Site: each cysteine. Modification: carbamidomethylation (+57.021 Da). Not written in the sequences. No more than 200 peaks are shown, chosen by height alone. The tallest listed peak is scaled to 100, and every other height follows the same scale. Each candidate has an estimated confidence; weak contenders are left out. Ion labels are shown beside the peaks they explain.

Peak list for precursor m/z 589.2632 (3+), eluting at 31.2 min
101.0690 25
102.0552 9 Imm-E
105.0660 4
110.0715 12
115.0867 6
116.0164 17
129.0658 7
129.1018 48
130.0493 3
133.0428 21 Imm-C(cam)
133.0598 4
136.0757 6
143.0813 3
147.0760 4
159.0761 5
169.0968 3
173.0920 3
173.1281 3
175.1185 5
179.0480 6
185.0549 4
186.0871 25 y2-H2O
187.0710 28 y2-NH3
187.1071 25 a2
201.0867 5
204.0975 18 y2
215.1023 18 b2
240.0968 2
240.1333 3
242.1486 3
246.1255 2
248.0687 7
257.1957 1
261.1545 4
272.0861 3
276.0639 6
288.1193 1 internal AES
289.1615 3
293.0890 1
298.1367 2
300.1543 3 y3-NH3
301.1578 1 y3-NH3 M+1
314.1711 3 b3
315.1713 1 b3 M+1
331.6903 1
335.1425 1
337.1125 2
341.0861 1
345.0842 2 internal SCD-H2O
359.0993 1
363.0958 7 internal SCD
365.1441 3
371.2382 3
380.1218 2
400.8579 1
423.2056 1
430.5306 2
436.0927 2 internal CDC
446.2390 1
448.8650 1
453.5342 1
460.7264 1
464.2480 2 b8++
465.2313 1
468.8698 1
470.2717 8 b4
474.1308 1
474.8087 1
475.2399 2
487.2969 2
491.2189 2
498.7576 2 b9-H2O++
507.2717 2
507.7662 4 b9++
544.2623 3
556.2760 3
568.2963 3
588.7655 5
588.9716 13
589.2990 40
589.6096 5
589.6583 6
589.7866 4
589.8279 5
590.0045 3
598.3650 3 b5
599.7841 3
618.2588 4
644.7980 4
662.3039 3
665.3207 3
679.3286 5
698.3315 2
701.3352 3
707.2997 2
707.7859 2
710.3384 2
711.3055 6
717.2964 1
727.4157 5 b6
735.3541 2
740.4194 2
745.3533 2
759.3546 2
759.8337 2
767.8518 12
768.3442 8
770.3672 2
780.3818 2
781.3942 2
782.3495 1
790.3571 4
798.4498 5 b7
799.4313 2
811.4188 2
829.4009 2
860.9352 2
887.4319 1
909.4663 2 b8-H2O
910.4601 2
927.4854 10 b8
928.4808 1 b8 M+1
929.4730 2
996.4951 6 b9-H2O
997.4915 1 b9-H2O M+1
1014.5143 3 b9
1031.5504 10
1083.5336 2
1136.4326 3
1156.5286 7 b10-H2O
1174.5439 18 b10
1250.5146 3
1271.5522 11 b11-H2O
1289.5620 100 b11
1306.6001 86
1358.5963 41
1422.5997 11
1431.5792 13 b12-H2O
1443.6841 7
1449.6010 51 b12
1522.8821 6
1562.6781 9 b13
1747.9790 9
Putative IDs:
#1 DVVRKEAESCDCLQG (prob. 90%)
Calculated monoisotopic mass: 1764.7771 Da
Bonds covered: 12 of 14
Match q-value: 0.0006
Observed mass: 1764.768 Da

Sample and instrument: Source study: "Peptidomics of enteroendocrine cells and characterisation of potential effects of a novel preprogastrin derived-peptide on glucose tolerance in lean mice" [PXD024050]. Sample: Mus musculus. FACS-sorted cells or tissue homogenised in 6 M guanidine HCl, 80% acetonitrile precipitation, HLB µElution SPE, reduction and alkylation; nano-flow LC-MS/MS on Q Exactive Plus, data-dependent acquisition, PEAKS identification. Note that the peptides were measured with no protease digestion.